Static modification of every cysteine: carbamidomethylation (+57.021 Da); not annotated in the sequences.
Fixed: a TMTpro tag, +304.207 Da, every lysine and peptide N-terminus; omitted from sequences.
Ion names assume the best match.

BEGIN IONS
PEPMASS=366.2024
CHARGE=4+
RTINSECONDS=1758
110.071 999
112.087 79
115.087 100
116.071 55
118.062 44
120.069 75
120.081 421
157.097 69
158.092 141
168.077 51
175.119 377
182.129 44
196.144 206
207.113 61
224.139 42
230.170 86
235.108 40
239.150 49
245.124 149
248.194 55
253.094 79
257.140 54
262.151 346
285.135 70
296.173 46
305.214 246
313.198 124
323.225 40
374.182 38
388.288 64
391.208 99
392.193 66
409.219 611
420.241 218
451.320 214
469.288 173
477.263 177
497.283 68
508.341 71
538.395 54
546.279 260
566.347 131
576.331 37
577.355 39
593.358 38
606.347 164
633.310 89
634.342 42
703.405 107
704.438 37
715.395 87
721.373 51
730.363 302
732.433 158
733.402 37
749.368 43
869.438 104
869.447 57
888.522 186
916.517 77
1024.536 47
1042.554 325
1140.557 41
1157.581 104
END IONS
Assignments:
imm(H): 110.07
imm(R-NH3): 112.09
imm(F): 120.08
int(GV): 157.10
y1-NH3+: 158.09
y1+: 175.12
int(FS-CO): 207.11
int(FS): 235.11
y2-NH3+: 245.12
int(HF-CO): 257.14
y2+: 262.15
int(HF): 285.14
cleaved tag: 305.21
int(GVR): 313.20
y3-H2O+: 391.21
y3-NH3+: 392.19
y3+: 409.22
b1+: 420.24
b2+: 477.26
y4+: 546.28
b3+: 576.33
y5+: 633.31
a4+: 704.44
y6+: 730.36
b4+: 732.43
y7-NH3+: 869.44
a6+: 888.52
b6+: 916.52
y9-H2O+: 1024.54
y9+: 1042.55
Best candidate: N(deam)GVRPSHFSR, probability 0.99
PTMs: deamidation on N1
Chemical formula: C57[13C]7H101N19[15N]2O18
Theoretical neutral mass: 1460.7809 Da
Mass error: -0.3 ppm
Bonds covered: 9 of 9
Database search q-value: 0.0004
Order not shown by the fragments: none

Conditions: Biological source: Mus musculus. Recorded for this sample: material: chondrocytes; extract: total protein (unenriched); fraction: 09. Peptides were produced with trypsin as the protease. The data come from Orbitrap Fusion Lumos.